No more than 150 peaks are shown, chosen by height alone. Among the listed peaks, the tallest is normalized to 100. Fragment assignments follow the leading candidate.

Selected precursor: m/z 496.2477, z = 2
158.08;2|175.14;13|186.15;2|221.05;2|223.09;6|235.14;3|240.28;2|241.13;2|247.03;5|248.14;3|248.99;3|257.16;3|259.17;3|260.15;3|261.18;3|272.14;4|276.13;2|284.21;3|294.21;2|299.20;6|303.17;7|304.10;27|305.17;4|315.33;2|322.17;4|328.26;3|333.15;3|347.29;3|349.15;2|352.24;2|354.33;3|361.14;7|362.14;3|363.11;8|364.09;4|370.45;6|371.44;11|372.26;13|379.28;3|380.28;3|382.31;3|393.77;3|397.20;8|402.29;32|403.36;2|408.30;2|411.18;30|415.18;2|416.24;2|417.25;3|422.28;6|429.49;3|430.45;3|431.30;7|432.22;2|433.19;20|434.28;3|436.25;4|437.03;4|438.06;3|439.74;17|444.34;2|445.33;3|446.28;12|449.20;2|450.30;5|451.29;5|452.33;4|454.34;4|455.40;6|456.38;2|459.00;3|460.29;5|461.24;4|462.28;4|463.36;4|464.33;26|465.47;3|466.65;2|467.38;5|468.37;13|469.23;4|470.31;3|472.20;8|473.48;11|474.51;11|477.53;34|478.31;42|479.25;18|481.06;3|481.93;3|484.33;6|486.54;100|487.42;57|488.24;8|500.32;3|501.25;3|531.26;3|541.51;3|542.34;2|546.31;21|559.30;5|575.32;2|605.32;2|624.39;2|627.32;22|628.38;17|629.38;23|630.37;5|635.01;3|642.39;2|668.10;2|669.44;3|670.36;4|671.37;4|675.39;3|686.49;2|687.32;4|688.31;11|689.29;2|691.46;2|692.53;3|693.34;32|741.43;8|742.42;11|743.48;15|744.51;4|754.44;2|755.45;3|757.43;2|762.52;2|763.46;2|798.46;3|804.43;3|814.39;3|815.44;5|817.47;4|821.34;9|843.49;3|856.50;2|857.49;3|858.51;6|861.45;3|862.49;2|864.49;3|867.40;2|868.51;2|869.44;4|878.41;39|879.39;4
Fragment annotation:
- 175.14: y1 +R
- 304.10: y2 +E
- 433.19: y3 +E
- 546.31: y4 +L
- 693.34: y5 +M(ox)
- 821.34: y6 +Q
- 411.18: y6^2
- 878.41: y7 +G
- 439.74: y7^2
- 299.20: b3 +IGQ
- 446.28: b4 +M(ox)
- 559.30: b5 +L
- 688.31: b6 +E
- 817.47: b7 +E
- 402.29: y6-18^2
- 670.36: b6-18
- 434.28: y3 13C
- 689.29: b6 13C
- 879.39: y7 13C
Ranking:
#1 IGQM(ox)LEER	firm, 99%
Modifications: oxidation on M4
Calculated monoisotopic mass: 990.4804 Da
Error: +0.4 ppm
Explained intensity: 26%
Source protein: Multifunctional fusion protein (aroK, A0A1M5TSE4)
Residues: 423-430
Protein's organism: Butyrivibrio fibrisolvens
Residues the ladder does not order: none

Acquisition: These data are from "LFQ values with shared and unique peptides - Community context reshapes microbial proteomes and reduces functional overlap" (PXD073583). Synthetic consortia of gut-derived bacteria were grown as single cultures, pairwise cultures and four-member communities in YCFA medium with wheat straw fiber or fructose as the carbon source. Proteomes of cell pellets and supernatants were profiled to test how community partners, versus carbon source, shape each species' protein abundance and functional overlap. Recorded for this sample: medium: YCFA medium. Protease: trypsin. Fragmentation mode: CID. MS2 resolution: low (0.5 m/z tolerance).